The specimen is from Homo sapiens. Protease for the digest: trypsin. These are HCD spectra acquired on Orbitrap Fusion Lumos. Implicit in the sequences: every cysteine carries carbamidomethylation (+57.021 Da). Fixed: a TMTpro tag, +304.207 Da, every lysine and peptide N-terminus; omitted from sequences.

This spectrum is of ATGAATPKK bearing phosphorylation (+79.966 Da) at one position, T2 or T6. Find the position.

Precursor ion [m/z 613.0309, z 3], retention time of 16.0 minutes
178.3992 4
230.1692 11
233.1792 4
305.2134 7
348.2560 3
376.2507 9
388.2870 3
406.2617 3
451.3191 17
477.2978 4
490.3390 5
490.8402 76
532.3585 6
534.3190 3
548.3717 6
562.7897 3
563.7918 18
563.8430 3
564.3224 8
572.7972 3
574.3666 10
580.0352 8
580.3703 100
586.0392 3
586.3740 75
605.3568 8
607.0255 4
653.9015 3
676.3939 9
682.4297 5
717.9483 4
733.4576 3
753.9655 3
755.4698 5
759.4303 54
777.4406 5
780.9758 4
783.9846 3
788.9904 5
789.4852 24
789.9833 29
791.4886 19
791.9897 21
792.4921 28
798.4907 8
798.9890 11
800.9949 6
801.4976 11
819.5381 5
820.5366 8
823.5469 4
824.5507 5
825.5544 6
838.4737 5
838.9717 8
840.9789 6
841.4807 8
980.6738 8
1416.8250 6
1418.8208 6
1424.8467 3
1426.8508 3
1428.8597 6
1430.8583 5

Site: T6. Peptide: ATGAAT[Phospho]PKK. A modification at T6 accounts for b2 at 477.2978, b4 at 605.3568 and b5 at 676.3939, whereas one at T2 does not.

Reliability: firm
Peak assignments:
* 451.3191 = y1
* 980.6738 = y3
* 490.8402 = y3 2+
* 376.2507 = b1
* 477.2978 = b2
* 534.3190 = b3
* 605.3568 = b4
* 676.3939 = b5
* 532.3585 = y4-H3PO4 2+
* 682.4297 = y8-H3PO4 2+
* 759.4303 = b6-H3PO4
* 348.2560 = a1
* 580.3703 = parent-H3PO4 3+
* 607.0255 = parent-H2O 3+
* 305.2134 = cleaved tag